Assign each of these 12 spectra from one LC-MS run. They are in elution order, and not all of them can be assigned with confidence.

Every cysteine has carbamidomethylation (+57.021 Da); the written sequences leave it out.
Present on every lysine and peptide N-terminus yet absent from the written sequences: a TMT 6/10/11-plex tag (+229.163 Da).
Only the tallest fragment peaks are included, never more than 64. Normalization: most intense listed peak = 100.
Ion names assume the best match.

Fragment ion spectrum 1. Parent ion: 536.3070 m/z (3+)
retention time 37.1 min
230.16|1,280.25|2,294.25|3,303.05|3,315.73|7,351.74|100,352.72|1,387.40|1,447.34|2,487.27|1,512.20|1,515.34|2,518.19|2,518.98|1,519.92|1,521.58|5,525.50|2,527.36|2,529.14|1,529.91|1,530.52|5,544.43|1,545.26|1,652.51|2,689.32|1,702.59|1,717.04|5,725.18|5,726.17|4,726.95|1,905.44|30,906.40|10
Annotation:
y5++	315.73
y8 +AGF	905.44
b1++ +K	294.25
b2++ +N(+0.98)	351.74
b8++	652.51
b9++ +E	717.04
parent-H2O+++	530.52
y8 isotope	906.40
Assignment: KN(+0.98)AGFTPQER
Reliability: near certain, 99%
Could also be: none
Bonds covered: 5 of 9; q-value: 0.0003; Species: Homo sapiens; Residues the ladder does not order: A3-F5, T6-Q8

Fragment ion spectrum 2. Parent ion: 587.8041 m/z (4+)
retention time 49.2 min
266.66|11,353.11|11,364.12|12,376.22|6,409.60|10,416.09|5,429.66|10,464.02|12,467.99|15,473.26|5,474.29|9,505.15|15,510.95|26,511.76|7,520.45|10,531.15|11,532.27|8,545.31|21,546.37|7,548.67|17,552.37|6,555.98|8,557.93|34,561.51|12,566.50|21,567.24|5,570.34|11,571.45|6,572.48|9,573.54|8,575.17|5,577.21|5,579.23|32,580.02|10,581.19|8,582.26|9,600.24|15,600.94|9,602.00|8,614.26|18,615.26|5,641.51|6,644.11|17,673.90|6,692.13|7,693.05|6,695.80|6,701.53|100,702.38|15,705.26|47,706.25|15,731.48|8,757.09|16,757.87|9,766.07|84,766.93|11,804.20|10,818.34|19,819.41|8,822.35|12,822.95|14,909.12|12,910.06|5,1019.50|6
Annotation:
y2++ +KR	266.66
y7++	520.45
y8++ +C	600.24
y9++ +S	644.11
y9+++	429.66
y10++ +N(+0.98)	701.53
y10+++	467.99
y11++ +E	766.07
y12++ +I	822.35
y12+++	548.67
b3 +N(+0.98)SL	545.31
b4 +C	705.26
b5 +I	818.34
b8++ +EN(+0.98)S	575.17
b14++	909.12
b3 isotope	546.37
b4 isotope	706.25
b5 isotope	819.41
Assignment: N(+0.98)SLCIEN(+0.98)SCIAAHDKR
Reliability: very likely, 95%
Could also be: none
Bonds covered: 8 of 15; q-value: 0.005; Species: Homo sapiens; Residues the ladder does not order: N1-L3, I10-D14, K15-R16

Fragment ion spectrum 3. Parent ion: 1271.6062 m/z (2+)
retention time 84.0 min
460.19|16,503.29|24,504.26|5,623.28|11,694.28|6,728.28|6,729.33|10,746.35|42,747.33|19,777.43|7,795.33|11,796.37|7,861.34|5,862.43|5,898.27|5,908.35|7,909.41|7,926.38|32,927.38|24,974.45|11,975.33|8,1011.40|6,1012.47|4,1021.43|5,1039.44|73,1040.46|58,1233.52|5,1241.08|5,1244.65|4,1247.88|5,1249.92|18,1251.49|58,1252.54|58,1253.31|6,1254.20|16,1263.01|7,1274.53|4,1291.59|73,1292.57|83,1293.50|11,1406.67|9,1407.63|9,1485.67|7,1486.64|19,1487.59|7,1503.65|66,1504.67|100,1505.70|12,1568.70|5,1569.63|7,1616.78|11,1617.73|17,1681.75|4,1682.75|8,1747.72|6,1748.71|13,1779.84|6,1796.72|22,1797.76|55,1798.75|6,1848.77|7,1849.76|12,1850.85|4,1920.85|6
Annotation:
y4	503.29
y6 +QD	746.35
y7 +D	861.34
y8 +I	974.45
y11 +STE	1291.59
y12 +D	1406.67
y13 +P	1503.65
y14 +L	1616.78
y15 +M	1747.72
y16 +T	1848.77
b2 +N(+0.98)D	460.19
b3 +Y	623.28
b4 +A	694.28
b5 +T	795.33
b6 +M	926.38
b7 +L	1039.44
b9 +PD	1251.49
b12 +STE	1568.70
b13 +I	1681.75
b14 +D	1796.72
y6-H2O	728.28
y6-NH3	729.33
y11-NH3	1274.53
y13-H2O	1485.67
y13-NH3	1486.64
b5-H2O	777.43
b6-H2O	908.35
b7-H2O	1021.43
b9-H2O	1233.52
b14-NH3	1779.84
a6	898.27
a7	1011.40
y4 isotope	504.26
y6 isotope	747.33
b5 isotope	796.37
y8 isotope	975.33
b7 isotope	1040.46
b9 isotope	1252.54
y12 isotope	1407.63
y13-NH3 isotope	1487.59
Assignment: N(+0.98)DYATMLPDSTEIDQDTINR
Reliability: very likely, 95%
Could also be: none
Bonds covered: 12 of 19; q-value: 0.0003; Species: Homo sapiens; Residues the ladder does not order: N1-D2, S10-E12, Q15-D16, T17-R20

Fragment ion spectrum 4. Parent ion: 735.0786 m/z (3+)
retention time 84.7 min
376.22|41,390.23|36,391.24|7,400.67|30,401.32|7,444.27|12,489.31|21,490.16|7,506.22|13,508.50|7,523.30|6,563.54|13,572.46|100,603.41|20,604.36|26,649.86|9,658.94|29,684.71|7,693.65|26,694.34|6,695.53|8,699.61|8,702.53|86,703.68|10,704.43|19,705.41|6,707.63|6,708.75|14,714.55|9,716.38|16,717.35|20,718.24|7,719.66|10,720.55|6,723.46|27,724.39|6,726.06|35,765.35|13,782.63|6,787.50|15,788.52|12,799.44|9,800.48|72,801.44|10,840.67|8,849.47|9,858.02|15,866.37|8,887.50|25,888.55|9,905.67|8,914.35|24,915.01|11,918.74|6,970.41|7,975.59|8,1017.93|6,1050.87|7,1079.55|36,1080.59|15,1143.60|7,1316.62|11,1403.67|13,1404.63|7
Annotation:
y1 +K	376.22
y2 +I	489.31
y3 +D	604.36
y5 +PV	800.48
y5++	400.67
y6 +S	887.50
y6++	444.27
y7++ +Q	508.50
y11++	708.75
y14++ +PIA	849.47
b2 +LY	506.22
b3 +P	603.41
b4 +I	716.38
b5 +A	787.50
b10	1316.62
b10++	658.94
b11 +S	1403.67
b11++	702.53
b14++ +PVD	858.02
b15++ +I	914.35
b10-H2O++	649.86
b15-H2O++	905.67
y2 isotope	490.16
y5 isotope	801.44
y6 isotope	888.55
b11 isotope	1404.63
Assignment: LYPIAN(+0.98)GN(+0.98)NQSPVDIK
Reliability: long shot, 35%
Could also be: LYPIAN(+0.98)GNN(+0.98)QSPVDIK, long shot, 35%; LYPIANGN(+0.98)N(+0.98)QSPVDIK, long shot, 10%; LYPIAN(+0.98)GNNQ(+0.98)SPVDIK, long shot, 10%
These differ only in where the modification sits.
Species: Homo sapiens

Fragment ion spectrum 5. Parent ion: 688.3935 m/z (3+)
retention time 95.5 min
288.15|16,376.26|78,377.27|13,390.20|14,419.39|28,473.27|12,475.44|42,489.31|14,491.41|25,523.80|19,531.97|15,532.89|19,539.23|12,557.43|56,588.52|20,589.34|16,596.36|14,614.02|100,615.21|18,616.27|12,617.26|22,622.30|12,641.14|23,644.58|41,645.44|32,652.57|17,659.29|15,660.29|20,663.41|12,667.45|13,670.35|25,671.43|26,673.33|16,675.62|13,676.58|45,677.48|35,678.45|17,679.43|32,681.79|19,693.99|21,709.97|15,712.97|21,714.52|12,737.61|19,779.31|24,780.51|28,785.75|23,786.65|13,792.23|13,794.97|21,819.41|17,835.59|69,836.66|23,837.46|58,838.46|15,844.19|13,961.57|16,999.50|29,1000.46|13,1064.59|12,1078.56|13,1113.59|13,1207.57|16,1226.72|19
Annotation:
y1 +K	376.26
y2 +V	475.44
y4 +N(+0.98)S	677.48
y5 +C	837.46
y5++	419.39
y7 +NL	1064.59
y7++	532.89
b9	1226.72
b9++	614.02
b10++ +C	693.99
b12++ +N(+0.98)S	794.97
b7-H2O++	491.41
b13-H2O++	835.59
b3 or b8++	557.43
y1 isotope	377.27
y4 isotope	678.45
y5 isotope	838.46
Assignment: IVDDLTINLCN(+0.98)SVK
Reliability: very likely, 90%
Could also be: none
Bonds covered: 5 of 13; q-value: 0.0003; Species: Homo sapiens; Residues the ladder does not order: I1-I7, N8-L9, N11-S12

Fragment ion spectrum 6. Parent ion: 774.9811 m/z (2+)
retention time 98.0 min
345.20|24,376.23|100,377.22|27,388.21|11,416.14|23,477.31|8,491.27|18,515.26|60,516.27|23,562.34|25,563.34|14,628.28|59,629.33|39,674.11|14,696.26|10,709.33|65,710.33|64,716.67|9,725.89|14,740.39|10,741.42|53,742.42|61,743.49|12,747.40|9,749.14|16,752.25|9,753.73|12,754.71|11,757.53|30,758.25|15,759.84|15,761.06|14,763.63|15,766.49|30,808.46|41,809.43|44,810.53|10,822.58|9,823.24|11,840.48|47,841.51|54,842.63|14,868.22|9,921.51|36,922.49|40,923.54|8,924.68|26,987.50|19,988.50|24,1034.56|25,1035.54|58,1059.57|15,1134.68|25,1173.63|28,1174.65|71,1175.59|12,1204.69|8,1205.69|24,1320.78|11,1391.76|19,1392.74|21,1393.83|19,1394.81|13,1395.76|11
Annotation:
y1 +K	376.23
y2 +N(+0.98)	491.27
y3 +A	562.34
y4 +F	709.33
y5 +V	808.46
y6 +L	921.51
y7 +L	1034.56
y9 +AV	1204.69
b1 +D	345.20
b2 +A	416.14
b3 +V	515.26
b4 +L	628.28
b5 +L	741.42
b6 +V	840.48
b7 +F	987.50
b9 +AN(+0.98)	1173.63
b6-H2O	822.58
a2	388.21
y1 isotope	377.22
b3 isotope	516.27
Assignment: DAVLLVFAN(+0.98)K
Reliability: near certain, 98%
Could also be: none
Bonds covered: 9 of 9; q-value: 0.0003; Residues the ladder does not order: none

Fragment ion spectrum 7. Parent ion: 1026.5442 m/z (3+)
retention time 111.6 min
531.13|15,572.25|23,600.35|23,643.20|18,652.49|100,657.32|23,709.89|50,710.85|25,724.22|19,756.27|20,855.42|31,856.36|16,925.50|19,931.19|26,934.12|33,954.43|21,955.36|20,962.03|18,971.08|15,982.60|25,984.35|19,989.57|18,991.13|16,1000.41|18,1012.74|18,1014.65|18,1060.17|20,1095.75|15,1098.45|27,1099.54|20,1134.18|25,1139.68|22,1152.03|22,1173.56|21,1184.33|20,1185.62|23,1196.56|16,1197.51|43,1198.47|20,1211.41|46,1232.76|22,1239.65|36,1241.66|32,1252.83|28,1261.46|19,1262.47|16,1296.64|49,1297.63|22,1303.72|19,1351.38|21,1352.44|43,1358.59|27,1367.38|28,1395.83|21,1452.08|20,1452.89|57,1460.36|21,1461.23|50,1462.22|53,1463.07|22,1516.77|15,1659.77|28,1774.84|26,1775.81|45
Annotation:
y9	1303.72
y9++	652.49
y10++ +N(+0.98)	709.89
y13++ +FWD	934.12
y19++	1239.65
y20++ +L	1296.64
b3 +EQL	600.35
b4 +G	657.32
b7 +PVT	954.43
b10 +QEF	1358.59
b12 +WD	1659.77
b13 +N(+0.98)	1774.84
b19++	1367.38
b20++ +G	1395.83
b21++ +L	1452.08
y8-NH3	1173.56
y14-H2O++	989.57
a3	572.25
y18++ or b9	1211.41
Assignment: EQLGPVTQEFWDN(+0.98)LEKETEGLR
Reliability: near certain, 99%
Could also be: none
Bonds covered: 11 of 21; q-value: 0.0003; Species: Homo sapiens; Residues the ladder does not order: E1-Q2, P5-T7, Q8-E9, W11-D12, L14-E19

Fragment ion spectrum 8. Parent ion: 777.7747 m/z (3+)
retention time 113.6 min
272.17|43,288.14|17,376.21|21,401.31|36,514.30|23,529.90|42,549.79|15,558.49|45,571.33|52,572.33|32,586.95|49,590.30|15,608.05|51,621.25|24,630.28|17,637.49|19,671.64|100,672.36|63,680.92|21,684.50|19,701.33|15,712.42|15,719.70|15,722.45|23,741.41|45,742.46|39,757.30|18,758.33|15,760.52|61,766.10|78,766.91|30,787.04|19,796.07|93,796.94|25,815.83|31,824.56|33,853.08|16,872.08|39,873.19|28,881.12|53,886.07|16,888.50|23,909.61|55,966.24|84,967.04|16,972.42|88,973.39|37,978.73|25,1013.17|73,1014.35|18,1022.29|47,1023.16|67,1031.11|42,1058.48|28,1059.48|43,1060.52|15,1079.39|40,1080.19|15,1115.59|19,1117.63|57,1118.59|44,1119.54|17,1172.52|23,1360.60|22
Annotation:
y2 +LR	288.14
y3 +L	401.31
y4 +L	514.30
y5 +G	571.33
y6 +L	684.50
y7 +G	741.41
y8 +F	888.50
y10 +DN	1117.63
y12++ +GV	637.49
y20++	1023.16
b9	1058.48
b10 +G	1115.59
b10++	558.49
b11++ +V	608.05
b13++ +DN	722.45
b14++ +F	796.07
b15++ +G	824.56
b16++ +L	881.12
b17++ +G	909.61
b18++ +L	966.24
b20++ +LL	1079.39
b14-H2O++	787.04
y10 isotope	1118.59
Assignment: GLTAVSN(+0.98)NAGVDNFGLGLLLR
Reliability: toss-up, 50%
Could also be: GLTAVSNN(+0.98)AGVDNFGLGLLLR, toss-up, 40%
These differ only in where the modification sits.
Species: Homo sapiens

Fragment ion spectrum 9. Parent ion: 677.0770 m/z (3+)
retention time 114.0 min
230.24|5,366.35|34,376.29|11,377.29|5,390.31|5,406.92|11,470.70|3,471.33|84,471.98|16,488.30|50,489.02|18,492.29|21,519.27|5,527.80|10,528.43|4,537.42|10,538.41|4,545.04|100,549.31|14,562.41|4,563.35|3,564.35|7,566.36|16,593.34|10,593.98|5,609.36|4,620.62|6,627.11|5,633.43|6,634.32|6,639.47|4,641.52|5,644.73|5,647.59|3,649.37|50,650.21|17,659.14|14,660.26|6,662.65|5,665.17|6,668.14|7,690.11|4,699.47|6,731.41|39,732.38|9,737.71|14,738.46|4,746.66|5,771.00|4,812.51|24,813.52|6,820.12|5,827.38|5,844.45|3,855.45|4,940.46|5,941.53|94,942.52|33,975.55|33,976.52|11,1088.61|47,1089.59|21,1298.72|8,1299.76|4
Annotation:
y1 +K	376.29
y3 +DE(+14.02)	634.32
y4 +P	731.41
y4++	366.35
y5 +L	844.45
y6 +P	941.53
y6++	471.33
y7++ +I	527.80
y8++ +Y	609.36
b4	699.47
b5 +I	812.51
b5++	406.92
b6 +Y	975.55
b6++	488.30
b7 +I	1088.61
b7++	545.04
b8++ +P	593.34
b9 +L	1298.72
y4 isotope	732.38
b5 isotope	813.52
y6 isotope	942.52
b6 isotope	976.52
b7 isotope	1089.59
b9 isotope	1299.76
Assignment: LDQLIYIPLPDE(+14.02)K
Reliability: likely, 80%
Could also be: LDQLIYIPLPD(+14.02)EK, long shot, 5%
These differ only in where the modification sits.
Species: Homo sapiens

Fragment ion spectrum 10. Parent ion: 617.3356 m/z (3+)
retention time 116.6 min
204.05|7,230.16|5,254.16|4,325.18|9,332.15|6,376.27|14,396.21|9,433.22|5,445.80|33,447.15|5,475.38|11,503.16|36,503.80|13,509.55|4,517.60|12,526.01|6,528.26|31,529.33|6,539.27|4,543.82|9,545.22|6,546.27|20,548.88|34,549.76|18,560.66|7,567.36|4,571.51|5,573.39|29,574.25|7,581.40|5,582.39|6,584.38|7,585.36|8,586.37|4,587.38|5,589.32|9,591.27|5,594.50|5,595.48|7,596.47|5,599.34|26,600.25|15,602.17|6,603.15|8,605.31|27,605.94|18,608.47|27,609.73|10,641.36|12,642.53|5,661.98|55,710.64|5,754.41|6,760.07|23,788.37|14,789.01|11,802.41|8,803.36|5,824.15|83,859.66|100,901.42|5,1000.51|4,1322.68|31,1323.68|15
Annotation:
y2 +AN	204.05
y4 +GA	332.15
y6 +PV	528.26
y7 +L	641.36
y8 +I	754.41
y9 +M(+15.99)	901.42
b3 +LAM	545.22
b5 +QE	802.41
b6++ +F	475.38
b7++ +M(+15.99)	548.88
b8++ +I	605.31
b9 +L	1322.68
b9++	661.98
b10++ +P	710.64
b11++ +V	760.07
b12++ +G	788.37
b13++ +A	824.15
b14++ +A	859.66
b2-H2O	396.21
y6 isotope	529.33
y7 isotope	642.53
b5 isotope	803.36
b9 isotope	1323.68
Assignment: LAMQEFM(+15.99)ILPVGAAN
Reliability: very likely, 90%
Could also be: none
Bonds covered: 11 of 14; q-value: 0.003; Species: Homo sapiens; Cleavage: one end was not made by the enzyme; Residues the ladder does not order: L1-M3, Q4-E5

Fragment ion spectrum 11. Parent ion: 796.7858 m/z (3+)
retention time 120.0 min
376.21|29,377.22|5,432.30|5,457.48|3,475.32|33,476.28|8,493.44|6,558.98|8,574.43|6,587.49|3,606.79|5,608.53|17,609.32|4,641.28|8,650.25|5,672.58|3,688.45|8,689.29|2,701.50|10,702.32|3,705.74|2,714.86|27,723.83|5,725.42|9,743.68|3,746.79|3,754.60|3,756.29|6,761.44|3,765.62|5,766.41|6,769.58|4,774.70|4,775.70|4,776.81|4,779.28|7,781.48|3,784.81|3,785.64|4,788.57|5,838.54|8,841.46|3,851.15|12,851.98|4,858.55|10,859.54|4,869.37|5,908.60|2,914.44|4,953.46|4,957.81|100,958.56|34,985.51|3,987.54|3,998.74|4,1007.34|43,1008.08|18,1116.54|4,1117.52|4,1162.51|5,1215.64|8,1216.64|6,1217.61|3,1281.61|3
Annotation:
y1 +K	376.21
y2 +V	475.32
y3 +V	574.43
y4 +N	688.45
y6 +GL	858.55
y7 +E	987.54
b7	914.44
b8 +A	985.51
b9 +M	1116.54
b9++	558.98
b10 +V	1215.64
b10++	608.53
b11++ +W	701.50
b14++ +EGL	851.15
b17++ +NVV	1007.34
y16++ or b16++	957.81
y1 isotope	377.22
y2 isotope	476.28
y4 isotope	689.29
y6 isotope	859.54
b9 isotope	1117.52
b10 isotope	1216.64
Assignment: MNSGPVVAMVWEGLNVVK
Reliability: near certain, 99%
Could also be: none
Bonds covered: 10 of 17; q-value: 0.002; Cleavage: one end was not made by the enzyme; Residues the ladder does not order: M1-V7, G13-L14

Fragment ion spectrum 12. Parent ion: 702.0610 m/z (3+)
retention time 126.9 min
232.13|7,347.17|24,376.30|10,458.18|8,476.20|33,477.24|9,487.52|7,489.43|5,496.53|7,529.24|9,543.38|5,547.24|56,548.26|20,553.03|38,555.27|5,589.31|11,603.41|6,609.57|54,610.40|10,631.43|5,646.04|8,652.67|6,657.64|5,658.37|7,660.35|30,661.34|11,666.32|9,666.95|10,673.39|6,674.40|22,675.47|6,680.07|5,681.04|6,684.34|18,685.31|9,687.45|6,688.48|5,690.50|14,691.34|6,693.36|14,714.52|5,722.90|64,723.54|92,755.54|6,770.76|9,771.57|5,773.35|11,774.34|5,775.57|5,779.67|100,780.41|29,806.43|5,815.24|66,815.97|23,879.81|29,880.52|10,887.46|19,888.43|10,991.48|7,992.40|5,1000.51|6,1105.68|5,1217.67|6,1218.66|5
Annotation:
y2 +GR	232.13
y3 +N(+0.98)	347.17
y4 +E	476.20
y5 +A	547.24
y6 +L	660.35
y7 +L	773.35
y8 +N	887.46
y9 +I	1000.51
b4	674.40
b5 +T	775.57
b7 +TN(+0.98)	991.48
b8++ +L	553.03
b9 +I	1217.67
b9++	609.57
b10++ +N	666.32
b11++ +L	722.90
b12++ +L	779.67
b13++ +A	815.24
b14++ +E	879.81
y4-H2O	458.18
y5-H2O	529.24
b3-H2O	543.38
y4 isotope	477.24
y5 isotope	548.26
y6 isotope	661.34
b4 isotope	675.47
y7 isotope	774.34
y8 isotope	888.43
b7 isotope	992.40
b9 isotope	1218.66
Assignment: FSPLTTN(+0.98)LINLLAEN(+0.98)GR
Reliability: very likely, 95%
Could also be: none
Bonds covered: 11 of 16; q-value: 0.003; Species: Homo sapiens; Residues the ladder does not order: F1-L4, T6-N7, G16-R17

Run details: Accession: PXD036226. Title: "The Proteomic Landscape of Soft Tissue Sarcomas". Organism(s): Homo sapiens. Experimental condition: material: formalin-fixed paraffin-embedded tumour tissue; clinical group: soft tissue sarcoma; mixed: 10 sarcoma patient samples plus pooled reference; fraction: high-pH fraction 05. The digesting enzyme was trypsin. Peptides were fragmented with CID and the spectra were recorded on Orbitrap Fusion Lumos. Fragment m/z values are accurate only to about 0.5.